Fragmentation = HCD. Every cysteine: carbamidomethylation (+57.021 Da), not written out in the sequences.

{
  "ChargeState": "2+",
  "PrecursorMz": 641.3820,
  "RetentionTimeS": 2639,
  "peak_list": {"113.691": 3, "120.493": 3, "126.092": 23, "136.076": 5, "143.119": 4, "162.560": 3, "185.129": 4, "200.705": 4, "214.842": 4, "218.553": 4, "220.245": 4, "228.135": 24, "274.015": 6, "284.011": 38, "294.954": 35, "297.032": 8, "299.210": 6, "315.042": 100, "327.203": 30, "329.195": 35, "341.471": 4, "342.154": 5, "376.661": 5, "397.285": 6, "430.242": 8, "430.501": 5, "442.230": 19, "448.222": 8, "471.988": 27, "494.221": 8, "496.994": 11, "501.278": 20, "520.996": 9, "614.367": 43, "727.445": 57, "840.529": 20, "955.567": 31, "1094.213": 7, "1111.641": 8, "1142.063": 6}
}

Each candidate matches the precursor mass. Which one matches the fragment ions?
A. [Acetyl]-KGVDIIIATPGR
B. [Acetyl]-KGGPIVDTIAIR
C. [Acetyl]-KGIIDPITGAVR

Candidate A. The b and y ion matches total 11 for A, 2 for B and 2 for C.

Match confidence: 95%
Fragment matches: 329.195 = y3 | 430.242 = y4 | 501.278 = y5 | 614.367 = y6 | 727.445 = y7 | 840.529 = y8 | 955.567 = y9 | 1111.641 = y11 | 228.135 = b2 | 327.203 = b3 | 442.230 = b4 | 143.119 = a1 | 299.210 = a3 | 185.129 = IA internal